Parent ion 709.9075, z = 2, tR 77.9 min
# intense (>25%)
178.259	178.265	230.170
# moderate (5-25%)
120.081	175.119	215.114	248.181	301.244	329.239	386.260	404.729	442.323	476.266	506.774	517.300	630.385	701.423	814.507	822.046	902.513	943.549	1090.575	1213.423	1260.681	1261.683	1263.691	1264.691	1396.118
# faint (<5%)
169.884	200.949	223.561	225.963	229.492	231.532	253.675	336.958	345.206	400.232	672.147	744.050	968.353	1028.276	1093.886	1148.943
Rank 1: (tmt)-VGMLALEMLGR (99%)
Chemical formula: C59[13C]4H112N15[15N]O16S2; Calculated monoisotopic mass: 1417.7988 Da; Mass error: +1.1 ppm; Intensity explained: 34%; Neutral mass: 1417.800 Da; Residues the ladder does not order: M8-G10
Ions assigned: y1 175.12, y2-NH3 215.11, whole tag 230.17, a1 301.24, b1 329.24, b2 386.26, y4 476.27, b3 517.30, b4 630.39, b5 701.42, b6 814.51, y8 902.51, b7 943.55, y10 1090.58

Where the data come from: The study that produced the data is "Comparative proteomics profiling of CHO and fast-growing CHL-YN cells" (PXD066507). Sample from Cricetulus griseus. The study compares the proteomes of antibody-producing Chinese hamster lung (CHL-YN) cells, antibody-producing CHO-K1 cells and Chinese hamster lung tissue. The aim is to find which features of the fast-growing CHL-YN host come from the tissue and which are unique to the cell line. Biological triplicates of each group were TMT10plex-labelled, pooled and fractionated into 24 fractions, so each run holds all groups. The sample: tmt channels: CHO-K1-IgG cells, CHL-YN-IgG cells, lung tissue (triplicates); fraction: 23. The protein sample was treated with trypsin for digestion. Data were collected with HCD fragmentation on Orbitrap Fusion Lumos.